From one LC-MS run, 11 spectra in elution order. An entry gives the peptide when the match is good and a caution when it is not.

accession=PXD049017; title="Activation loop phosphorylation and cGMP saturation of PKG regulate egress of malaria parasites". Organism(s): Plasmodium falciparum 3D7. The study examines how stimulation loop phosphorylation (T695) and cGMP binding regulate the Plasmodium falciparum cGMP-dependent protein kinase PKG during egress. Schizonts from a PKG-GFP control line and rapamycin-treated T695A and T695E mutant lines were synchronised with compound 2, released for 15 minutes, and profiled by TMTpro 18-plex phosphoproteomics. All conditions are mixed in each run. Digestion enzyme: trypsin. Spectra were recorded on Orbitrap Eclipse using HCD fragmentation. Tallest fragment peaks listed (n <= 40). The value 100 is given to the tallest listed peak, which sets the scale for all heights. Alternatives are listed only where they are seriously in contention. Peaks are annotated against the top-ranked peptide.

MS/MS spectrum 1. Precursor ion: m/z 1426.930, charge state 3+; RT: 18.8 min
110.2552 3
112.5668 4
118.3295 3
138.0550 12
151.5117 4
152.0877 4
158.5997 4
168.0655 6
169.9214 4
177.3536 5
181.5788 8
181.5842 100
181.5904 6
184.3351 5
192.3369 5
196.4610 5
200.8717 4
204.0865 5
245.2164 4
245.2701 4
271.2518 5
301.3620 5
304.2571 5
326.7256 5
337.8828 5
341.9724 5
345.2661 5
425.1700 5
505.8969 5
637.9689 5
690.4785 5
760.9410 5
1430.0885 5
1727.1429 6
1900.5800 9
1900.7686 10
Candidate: none found

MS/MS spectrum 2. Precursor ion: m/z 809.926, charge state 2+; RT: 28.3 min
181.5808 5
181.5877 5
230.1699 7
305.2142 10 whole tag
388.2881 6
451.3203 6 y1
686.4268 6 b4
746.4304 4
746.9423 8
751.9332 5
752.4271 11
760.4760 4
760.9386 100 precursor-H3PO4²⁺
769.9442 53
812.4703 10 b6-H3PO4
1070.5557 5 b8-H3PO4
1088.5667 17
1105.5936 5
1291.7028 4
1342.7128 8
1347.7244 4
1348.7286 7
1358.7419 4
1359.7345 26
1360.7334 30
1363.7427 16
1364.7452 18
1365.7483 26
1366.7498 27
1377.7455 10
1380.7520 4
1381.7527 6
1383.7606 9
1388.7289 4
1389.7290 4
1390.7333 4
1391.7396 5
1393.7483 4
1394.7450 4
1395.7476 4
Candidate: (+304.21)-GPARGS(+79.97)EEK(+304.21)
Match confidence: 80%

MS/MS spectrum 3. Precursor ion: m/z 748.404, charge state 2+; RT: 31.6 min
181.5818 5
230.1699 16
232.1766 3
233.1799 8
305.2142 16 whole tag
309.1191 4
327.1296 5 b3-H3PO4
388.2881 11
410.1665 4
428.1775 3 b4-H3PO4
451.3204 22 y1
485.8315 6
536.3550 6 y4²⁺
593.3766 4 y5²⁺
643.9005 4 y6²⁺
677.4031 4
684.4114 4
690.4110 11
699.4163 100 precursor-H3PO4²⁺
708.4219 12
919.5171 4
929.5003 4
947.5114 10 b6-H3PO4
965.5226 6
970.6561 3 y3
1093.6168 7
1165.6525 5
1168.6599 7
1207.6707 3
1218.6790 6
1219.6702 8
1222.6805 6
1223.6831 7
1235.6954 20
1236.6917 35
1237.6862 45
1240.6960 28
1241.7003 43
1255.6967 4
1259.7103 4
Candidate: (+42.01)-S(+79.97)TNTSK(+304.21)K(+304.21)
Match confidence: 90%

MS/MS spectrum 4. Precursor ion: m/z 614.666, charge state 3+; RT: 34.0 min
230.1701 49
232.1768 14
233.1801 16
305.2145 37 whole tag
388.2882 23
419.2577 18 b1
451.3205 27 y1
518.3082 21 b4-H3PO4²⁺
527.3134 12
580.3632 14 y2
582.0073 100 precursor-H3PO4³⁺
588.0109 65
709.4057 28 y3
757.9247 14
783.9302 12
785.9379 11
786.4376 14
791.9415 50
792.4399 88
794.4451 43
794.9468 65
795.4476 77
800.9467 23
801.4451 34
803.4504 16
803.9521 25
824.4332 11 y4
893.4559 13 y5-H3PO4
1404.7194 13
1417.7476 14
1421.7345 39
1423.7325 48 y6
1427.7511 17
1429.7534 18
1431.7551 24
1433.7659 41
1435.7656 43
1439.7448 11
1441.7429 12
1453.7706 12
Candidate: (+304.21)-NK(+304.21)S(+79.97)DEEK(+304.21)
Match confidence: 98%

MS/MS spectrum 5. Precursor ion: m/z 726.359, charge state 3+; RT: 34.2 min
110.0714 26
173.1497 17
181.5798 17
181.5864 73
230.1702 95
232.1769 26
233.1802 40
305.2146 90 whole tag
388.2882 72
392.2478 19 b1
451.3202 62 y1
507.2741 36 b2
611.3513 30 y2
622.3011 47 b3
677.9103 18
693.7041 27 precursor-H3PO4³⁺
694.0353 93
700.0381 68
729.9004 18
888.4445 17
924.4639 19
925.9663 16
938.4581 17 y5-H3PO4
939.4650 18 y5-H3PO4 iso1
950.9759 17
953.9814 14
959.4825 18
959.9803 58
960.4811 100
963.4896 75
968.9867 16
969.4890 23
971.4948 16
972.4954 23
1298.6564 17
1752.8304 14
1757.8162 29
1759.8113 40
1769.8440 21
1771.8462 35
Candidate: (+304.21)-SDDSK(+304.21)S(+79.97)EEC(+57.02)K(+304.21)
Match confidence: 65%

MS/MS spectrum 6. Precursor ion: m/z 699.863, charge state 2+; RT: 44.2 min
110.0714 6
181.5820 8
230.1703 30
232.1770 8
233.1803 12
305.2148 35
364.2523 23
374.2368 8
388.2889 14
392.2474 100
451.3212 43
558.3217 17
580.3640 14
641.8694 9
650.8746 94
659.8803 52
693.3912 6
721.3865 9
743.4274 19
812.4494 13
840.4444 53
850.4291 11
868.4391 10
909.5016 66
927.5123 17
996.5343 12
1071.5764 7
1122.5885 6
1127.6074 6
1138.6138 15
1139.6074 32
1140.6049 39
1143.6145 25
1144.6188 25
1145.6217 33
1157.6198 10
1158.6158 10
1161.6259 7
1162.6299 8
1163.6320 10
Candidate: not identified

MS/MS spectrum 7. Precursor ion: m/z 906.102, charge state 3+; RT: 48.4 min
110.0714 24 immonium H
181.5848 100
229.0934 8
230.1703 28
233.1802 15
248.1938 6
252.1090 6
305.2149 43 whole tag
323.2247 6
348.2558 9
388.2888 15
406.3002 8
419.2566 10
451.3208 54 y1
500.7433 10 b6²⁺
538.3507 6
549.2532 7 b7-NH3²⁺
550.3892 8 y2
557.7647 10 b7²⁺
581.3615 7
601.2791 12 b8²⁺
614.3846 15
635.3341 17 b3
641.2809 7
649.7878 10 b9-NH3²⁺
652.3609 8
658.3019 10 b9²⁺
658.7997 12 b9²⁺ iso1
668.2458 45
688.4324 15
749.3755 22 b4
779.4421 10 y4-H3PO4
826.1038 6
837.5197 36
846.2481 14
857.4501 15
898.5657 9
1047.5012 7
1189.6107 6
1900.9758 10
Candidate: (+304.21)-TNDNHNNSNVNTPIC(+57.02)S(+79.97)VK(+304.21)
Match confidence: 70%
Competing matches: (+304.21)-TNDNHNNSNVNT(+79.97)PIC(+57.02)SVK(+304.21) - 20%
Localization is not certain.

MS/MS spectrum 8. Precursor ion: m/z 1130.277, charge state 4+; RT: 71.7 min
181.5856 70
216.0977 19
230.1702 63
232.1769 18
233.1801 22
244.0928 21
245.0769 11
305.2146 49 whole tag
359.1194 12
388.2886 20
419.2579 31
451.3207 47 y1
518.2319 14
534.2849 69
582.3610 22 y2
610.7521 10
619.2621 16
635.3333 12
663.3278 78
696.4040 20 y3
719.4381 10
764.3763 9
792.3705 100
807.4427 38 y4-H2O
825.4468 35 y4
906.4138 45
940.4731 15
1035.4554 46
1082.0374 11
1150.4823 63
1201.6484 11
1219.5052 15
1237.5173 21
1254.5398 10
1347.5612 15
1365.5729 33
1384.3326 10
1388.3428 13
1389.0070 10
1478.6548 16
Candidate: (+304.21)-DINM(+15.99)Y(+79.97)YPTQYK(+304.21)NSSDGSYNSSLSMQNENMK(+304.21)
Match confidence: 25%
Competing matches: (+304.21)-DINM(+15.99)YY(+79.97)PTQYK(+304.21)NSSDGSYNSSLSMQNENMK(+304.21) - 10%; (+304.21)-NVQNC(+57.02)RSQYNNNNHC(+57.02)DK(+304.21)C(+57.02)NNNIFTGM(+15.99)NMK(+304.21) - 5%

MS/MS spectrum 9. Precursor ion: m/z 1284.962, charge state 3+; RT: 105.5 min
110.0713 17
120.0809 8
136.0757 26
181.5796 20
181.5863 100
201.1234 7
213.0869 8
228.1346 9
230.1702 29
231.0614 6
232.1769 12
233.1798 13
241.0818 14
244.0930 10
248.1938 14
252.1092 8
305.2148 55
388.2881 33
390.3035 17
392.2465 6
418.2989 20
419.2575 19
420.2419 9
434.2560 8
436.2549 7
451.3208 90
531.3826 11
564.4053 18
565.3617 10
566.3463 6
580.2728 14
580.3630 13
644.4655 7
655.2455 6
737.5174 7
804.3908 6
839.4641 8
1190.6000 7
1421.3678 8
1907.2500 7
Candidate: unidentified

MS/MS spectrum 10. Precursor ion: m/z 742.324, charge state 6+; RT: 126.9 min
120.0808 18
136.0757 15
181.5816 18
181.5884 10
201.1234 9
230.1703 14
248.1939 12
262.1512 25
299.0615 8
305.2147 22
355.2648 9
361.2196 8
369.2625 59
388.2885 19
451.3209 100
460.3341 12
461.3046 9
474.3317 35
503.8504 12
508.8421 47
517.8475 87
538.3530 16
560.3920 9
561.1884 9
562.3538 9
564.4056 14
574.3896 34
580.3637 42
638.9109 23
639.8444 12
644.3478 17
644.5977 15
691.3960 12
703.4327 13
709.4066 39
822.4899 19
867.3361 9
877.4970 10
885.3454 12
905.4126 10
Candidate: none found

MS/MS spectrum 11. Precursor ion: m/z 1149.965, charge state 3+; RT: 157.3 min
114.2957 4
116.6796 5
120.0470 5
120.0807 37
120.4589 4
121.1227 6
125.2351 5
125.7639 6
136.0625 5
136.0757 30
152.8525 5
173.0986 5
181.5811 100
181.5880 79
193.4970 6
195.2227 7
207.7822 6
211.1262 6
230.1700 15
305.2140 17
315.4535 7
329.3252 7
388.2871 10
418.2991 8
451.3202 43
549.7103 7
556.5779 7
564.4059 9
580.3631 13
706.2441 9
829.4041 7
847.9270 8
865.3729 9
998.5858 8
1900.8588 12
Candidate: none found